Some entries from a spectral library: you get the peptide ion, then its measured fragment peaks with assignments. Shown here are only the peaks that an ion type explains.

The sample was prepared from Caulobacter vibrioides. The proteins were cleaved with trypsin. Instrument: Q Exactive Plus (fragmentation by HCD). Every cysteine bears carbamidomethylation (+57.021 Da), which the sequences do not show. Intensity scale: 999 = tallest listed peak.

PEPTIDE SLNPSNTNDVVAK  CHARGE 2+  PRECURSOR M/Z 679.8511
129.102 80 y1-H2O
173.129 999 a2
201.123 420 b2
218.150 115 y2
317.216 78 y3
522.767 270 y10(2+)
746.398 96 y7
860.434 73 y8
947.478 82 y9
1044.534 477 y10
Probability: 99%

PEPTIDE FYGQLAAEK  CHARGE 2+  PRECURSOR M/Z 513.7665
84.045 16 imm. E-H2O
84.081 48 imm. K-NH3
86.097 999 imm. L/I
101.071 54 imm. Q
120.081 806 imm. F
129.103 72 y1-H2O
130.086 13 y1-NH3
136.076 574 imm. Y
147.113 57 y1
185.128 13 internal LA
186.087 61 internal GQ
201.087 13 internal AE
258.144 34 y2-H2O
276.155 38 y2
283.144 364 a2
299.171 43 internal GQL
311.139 50 b2
329.182 14 y3-H2O
347.192 81 y3
370.207 32 internal GQLA
418.229 75 y4
531.315 68 y5
716.392 285 y7
879.456 65 y8
Probability: 99%

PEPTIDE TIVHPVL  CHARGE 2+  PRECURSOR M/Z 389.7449
70.066 202 imm. P
72.082 45 imm. V
74.061 178 a1
86.097 450 imm. L/I
110.072 108 imm. H
132.102 77 y1
187.144 999 a2
197.128 238 b2-H2O
209.139 29 internal VH-CO
215.139 83 b2
231.170 19 y2
235.118 24 internal HP
237.134 256 internal VH
328.223 311 y3
334.187 29 internal VHP
350.219 48 internal IVH
433.256 26 b4-H2O
447.271 34 y4-H2O
451.265 27 b4
465.282 25 y4
564.351 48 y5
Probability: 98%